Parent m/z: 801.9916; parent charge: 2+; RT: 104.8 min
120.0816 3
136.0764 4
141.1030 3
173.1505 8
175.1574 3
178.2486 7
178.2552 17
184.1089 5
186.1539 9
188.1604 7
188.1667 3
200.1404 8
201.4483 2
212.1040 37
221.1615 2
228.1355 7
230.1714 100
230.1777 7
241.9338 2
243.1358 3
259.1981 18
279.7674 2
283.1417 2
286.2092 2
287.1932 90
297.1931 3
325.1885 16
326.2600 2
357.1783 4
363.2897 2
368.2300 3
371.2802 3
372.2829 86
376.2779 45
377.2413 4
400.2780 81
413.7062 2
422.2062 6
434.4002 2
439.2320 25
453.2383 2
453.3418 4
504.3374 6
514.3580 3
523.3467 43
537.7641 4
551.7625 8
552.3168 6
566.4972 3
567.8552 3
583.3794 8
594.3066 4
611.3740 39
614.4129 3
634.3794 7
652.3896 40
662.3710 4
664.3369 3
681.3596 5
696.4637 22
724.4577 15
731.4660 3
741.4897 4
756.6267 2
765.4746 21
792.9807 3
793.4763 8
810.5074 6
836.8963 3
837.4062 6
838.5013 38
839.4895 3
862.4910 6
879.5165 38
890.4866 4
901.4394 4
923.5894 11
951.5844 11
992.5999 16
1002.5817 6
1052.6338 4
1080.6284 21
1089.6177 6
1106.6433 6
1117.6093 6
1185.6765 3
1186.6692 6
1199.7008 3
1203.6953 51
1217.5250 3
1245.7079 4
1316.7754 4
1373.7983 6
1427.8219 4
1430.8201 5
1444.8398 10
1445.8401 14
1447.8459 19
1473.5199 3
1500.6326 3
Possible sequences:
- [TMT6plex]-GLPNINIEFK[TMT6plex] (confidence 99%)
Mods: a TMT 6/10/11-plex tag on the N-terminus and a TMT 6/10/11-plex tag on K10
Monoisotopic mass: 1601.9547 Da
Precursor error: +8.7 ppm
Share of listed intensity explained: 78%
Organism: Desulfitobacterium hafniense
Neutral mass: 1601.969 Da
Residues the ladder does not order: none
Interpreted peaks: 120.0816 = imm. F; 184.1089 = internal-PN-CO; 200.1404 = internal-NI-CO; 212.1040 = internal-PN; 228.1355 = internal-NI; 230.1714 = cleaved tag; 243.1358 = internal-IE; 259.1981 = a1; 287.1932 = b1; 325.1885 = internal-LPN; 357.1783 = internal-NIE; 372.2829 = a2; 376.2779 = y1; 400.2780 = b2; 439.2320 = internal-PNIN; 523.3467 = y2; 552.3168 = internal-PNINI; 583.3794 = a4; 611.3740 = b4; 634.3794 = y3-H2O; 652.3896 = y3; 681.3596 = internal-PNINIE; 696.4637 = a5; 724.4577 = b5; 765.4746 = y4; 792.9807 = parent-H2O(2+); 793.4763 = parent-NH3(2+); 810.5074 = a6; 838.5013 = b6; 862.4910 = y5-NH3; 879.5165 = y5; 923.5894 = a7; 951.5844 = b7; 992.5999 = y6; 1052.6338 = a8; 1080.6284 = b8; 1089.6177 = y7-NH3; 1106.6433 = y7; 1185.6765 = y8-H2O; 1186.6692 = y8-NH3; 1203.6953 = y8; 1316.7754 = y9

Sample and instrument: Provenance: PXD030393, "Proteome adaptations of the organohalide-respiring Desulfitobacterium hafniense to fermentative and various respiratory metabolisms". Sample species: Desulfitobacterium hafniense DCB-2. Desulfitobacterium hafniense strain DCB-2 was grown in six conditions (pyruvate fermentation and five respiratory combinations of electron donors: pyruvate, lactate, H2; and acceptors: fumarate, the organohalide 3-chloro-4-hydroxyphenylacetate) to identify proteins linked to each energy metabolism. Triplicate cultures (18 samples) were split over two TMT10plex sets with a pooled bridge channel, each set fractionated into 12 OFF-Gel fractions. Experimental condition: strain: DCB-2; material: cells; extract: OFF-Gel peptide fraction; fraction: 07. For digestion, trypsin was used. Spectra were acquired by HCD fragmentation; the instrument was Orbitrap Fusion Lumos.